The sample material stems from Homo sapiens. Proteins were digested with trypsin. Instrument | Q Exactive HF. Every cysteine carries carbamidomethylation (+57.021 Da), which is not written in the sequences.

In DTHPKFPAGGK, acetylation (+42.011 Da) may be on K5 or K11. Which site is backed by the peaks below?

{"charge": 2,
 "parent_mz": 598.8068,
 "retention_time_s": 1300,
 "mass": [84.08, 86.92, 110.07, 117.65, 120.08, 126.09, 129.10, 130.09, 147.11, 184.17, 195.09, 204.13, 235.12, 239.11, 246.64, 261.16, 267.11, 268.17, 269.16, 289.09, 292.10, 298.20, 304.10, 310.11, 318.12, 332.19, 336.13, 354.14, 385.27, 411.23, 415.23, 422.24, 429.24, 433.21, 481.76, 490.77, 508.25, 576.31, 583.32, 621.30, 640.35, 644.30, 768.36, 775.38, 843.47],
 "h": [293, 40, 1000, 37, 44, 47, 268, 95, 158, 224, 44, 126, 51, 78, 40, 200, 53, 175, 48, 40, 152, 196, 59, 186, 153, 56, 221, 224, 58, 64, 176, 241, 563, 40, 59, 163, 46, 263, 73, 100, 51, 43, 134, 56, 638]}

The evidence from y3 at 261.16, y5 at 429.24 and y6 at 576.31 fits K5 and not K11. The modification is assigned to K5: DTHPK(ac)FPAGGK.

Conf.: 0.99
Fragment ions: 84.08: imm K-NH3, 110.07: imm H, 120.08: imm F, 126.09: imm K(ac)-NH3, 129.10: y1-H2O, 130.09: y1-NH3, 147.11: y1, 204.13: y2, 239.11: internal TH, 261.16: y3, 268.17: internal PK(ac), 332.19: y4, 336.13: b3-H2O, 354.14: b3, 415.23: internal PK(ac)F, 422.24: y8++, 429.24: y5, 433.21: b7++, 490.77: y9++, 576.31: y6, 583.32: internal PK(ac)FPA, 621.30: b5, 768.36: b6, 843.47: y8